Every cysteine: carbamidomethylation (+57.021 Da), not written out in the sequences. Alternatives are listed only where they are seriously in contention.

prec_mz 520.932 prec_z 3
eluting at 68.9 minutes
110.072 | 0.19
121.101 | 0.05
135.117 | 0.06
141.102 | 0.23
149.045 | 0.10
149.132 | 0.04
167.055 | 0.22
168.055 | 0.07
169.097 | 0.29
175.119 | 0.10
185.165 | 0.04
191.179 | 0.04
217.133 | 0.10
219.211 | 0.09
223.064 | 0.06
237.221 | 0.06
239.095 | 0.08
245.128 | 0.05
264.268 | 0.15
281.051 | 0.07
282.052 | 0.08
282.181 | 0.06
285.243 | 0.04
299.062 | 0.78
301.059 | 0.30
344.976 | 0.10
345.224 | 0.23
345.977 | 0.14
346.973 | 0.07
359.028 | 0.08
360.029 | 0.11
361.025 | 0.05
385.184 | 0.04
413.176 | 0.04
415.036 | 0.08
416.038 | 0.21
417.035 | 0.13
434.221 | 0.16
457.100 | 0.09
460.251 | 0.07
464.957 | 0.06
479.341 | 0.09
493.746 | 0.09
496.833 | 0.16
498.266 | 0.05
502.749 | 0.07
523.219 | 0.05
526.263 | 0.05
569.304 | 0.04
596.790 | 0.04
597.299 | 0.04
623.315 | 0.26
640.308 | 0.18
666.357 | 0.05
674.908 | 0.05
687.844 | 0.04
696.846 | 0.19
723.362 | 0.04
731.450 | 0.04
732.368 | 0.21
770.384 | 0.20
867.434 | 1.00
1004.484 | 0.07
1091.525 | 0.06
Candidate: PALSTSHPFYDVAR
P(correct): 0.99
Other candidates: none in contention
Modified residues: none; Elemental formula: C71H105N19O21; Matched intensity: 49%; Protein match: Rho GTPase-activating protein 8 (ARHGAP8, P85298); Location: 6-19; Taxon: Homo sapiens; Order not shown by the fragments: V12-A13
Peaks accounted for:
- imm. H, 110.072
- a2, 141.102
- b2, 169.097
- y1, 175.119
- PF-CO internal, 217.133
- PF internal, 245.128
- b3, 282.181
- y3, 345.224
- STSH internal, 413.176
- y7(2+), 434.221
- y4, 460.251
- y8-H2O(2+), 493.746
- y8(2+), 502.749
- PFYD internal, 523.219
- y10(2+), 596.790
- y5, 623.315
- y11(2+), 640.308
- y12-H2O(2+), 687.844
- y12(2+), 696.846
- y13-H2O(2+), 723.362
- y13(2+), 732.368
- y6, 770.384
- y7, 867.434
- y9, 1091.525

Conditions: The specimen is from Homo sapiens. Fragmentation method: HCD.